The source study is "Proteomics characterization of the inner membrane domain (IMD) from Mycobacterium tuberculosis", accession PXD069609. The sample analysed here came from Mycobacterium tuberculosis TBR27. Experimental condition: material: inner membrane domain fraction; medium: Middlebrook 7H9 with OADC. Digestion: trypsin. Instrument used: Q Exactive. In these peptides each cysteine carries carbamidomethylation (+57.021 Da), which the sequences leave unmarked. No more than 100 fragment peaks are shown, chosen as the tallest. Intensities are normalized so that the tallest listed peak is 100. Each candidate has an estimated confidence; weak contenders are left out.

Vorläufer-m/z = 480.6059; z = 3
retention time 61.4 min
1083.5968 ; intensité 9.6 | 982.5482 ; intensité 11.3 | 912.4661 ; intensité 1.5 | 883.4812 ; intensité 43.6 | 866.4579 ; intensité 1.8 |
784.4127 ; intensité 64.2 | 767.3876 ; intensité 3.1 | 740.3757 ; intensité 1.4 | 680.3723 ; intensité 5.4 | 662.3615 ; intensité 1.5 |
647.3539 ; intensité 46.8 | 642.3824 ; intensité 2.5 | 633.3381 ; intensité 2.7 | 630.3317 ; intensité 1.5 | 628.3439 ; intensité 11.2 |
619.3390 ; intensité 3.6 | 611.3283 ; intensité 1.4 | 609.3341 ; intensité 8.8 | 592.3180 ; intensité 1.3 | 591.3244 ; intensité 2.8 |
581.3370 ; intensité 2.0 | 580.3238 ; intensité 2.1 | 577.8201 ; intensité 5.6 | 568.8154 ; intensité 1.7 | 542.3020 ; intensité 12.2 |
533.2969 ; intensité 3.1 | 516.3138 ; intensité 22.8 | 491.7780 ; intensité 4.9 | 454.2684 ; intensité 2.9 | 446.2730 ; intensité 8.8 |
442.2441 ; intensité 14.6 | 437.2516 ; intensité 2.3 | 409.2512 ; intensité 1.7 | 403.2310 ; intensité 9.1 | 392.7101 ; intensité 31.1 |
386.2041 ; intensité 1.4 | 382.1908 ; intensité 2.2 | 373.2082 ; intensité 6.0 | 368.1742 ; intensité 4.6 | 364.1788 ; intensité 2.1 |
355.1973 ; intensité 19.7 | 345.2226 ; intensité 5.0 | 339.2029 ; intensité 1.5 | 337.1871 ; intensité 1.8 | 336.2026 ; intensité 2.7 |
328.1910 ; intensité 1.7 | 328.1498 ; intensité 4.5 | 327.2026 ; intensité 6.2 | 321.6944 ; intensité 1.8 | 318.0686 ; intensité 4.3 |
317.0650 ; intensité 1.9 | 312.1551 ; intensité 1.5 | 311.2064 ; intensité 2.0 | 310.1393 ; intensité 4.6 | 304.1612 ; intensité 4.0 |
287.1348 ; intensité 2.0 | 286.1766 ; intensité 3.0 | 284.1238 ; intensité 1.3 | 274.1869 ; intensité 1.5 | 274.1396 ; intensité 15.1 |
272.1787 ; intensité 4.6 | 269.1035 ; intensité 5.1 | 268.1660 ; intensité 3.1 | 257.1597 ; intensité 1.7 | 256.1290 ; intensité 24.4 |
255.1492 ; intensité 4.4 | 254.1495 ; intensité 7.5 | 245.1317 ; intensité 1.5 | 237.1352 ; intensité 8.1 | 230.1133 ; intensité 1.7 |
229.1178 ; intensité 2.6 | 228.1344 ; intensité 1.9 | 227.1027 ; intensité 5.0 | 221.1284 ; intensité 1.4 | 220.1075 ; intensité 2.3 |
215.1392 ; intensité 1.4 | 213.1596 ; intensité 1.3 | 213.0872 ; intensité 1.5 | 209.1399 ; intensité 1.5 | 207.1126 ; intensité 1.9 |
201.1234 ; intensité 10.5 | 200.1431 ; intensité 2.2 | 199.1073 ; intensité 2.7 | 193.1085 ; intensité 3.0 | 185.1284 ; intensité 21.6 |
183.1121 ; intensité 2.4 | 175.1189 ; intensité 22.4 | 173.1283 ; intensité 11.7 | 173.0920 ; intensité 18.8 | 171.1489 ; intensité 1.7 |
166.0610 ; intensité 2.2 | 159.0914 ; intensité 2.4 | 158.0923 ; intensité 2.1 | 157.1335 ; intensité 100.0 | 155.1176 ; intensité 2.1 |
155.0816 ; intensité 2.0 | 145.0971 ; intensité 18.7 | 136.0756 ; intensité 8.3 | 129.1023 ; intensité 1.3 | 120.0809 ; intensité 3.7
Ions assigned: 175.1189 is y1 +R; 304.1612 is y2 +E; 403.2310 is y3 +V; 516.3138 is y4 +L; 647.3539 is y5 +M; 784.4127 is y6 +H; 392.7101 is y6²⁺; 883.4812 is y7 +V; 442.2441 is y7²⁺; 982.5482 is y8 +V; 491.7780 is y8²⁺; 1083.5968 is y9 +T; 542.3020 is y9²⁺; 577.8201 is y10²⁺ +A; 628.3439 is y11²⁺ +T; 185.1284 is b2 +AI; 286.1766 is b3 +T; 158.0923 is y1-NH3; 287.1348 is y2-NH3; 386.2041 is y3-NH3; 630.3317 is y5-NH3; 767.3876 is y6-NH3; 866.4579 is y7-NH3; 533.2969 is y9-H2O²⁺; 619.3390 is y11-H2O²⁺; 268.1660 is b3-H2O; 339.2029 is b4-H2O; 157.1335 is a2; 145.0971 is internal TA-CO; 155.0816 is internal TA-H2O; 173.0920 is internal TA; 173.1283 is internal TV-CO; 183.1121 is internal TV-H2O; 201.1234 is internal TV; 209.1399 is internal VH-CO; 213.1596 is internal LV; 215.1392 is internal IT; 229.1178 is internal VE; 237.1352 is internal VH; 245.1317 is internal ML; 256.1290 is internal TAT-H2O; 269.1035 is internal HM; 274.1396 is internal TAT; 336.2026 is internal VVH; 368.1742 is internal VHM; 373.2082 is internal TATV; 382.1908 is internal HML; 437.2516 is internal TVVH
Best match: AITATVVHMLVER [0.99]
Mass error: -0.5 ppm
Matched intensity: 78%
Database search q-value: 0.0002
Neutral mass: 1438.796 Da
Likely also present: WLPETMAYTAVR (3+, m/z 479.91): 274.1869 is y2; 345.2226 is y3; 446.2730 is y4; 609.3341 is y5; 680.3723 is y6; 912.4661 is y8